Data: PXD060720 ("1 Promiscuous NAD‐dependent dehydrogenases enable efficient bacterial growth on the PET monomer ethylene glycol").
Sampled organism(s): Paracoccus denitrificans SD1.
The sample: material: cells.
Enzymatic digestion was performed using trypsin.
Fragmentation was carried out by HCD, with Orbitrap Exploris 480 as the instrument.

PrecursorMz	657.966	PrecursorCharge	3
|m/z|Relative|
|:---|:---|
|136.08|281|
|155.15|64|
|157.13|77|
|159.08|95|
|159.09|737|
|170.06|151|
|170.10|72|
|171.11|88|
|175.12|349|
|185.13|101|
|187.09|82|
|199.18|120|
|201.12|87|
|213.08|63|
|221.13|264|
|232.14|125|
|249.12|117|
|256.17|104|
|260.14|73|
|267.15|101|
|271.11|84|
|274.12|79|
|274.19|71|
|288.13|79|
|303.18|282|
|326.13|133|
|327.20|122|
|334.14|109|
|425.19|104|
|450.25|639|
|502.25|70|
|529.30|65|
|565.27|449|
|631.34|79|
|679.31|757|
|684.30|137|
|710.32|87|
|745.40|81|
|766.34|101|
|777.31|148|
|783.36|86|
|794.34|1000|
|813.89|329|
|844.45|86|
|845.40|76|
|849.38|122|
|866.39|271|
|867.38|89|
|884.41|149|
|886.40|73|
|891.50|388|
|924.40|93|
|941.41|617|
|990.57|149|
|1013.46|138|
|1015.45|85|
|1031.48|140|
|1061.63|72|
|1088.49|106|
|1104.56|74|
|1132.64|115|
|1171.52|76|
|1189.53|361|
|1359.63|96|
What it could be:
1. WTMGHAVTFFDNDFAGR	99%
PTMs: none | Explained intensity: 65% | Backbone bonds with an ion: 13 of 16 | Protein: ABC transporter related protein (Pden_2576, A1B569) | Protein positions: 123-139 | Protein's organism: Paracoccus denitrificans
Assigned peaks: {"159.09": "Imm-W", "171.11": "internal AV", "175.12": "y1", "201.12": "internal VT", "221.13": "internal TF-CO", "232.14": "y2", "249.12": "internal TF", "260.14": "a2", "288.13": "b2", "303.18": "y3", "326.13": "internal MGH", "450.25": "y4", "565.27": "y5", "679.31": "y6", "684.30": "b6", "777.31": "y7-NH3", "783.36": "b7", "794.34": "y7", "866.39": "b8-H2O", "884.41": "b8", "924.40": "y8-NH3", "941.41": "y8", "1013.46": "b9-H2O", "1031.48": "b9", "1088.49": "y9", "1171.52": "y10-H2O", "1189.53": "y10", "1359.63": "y12"}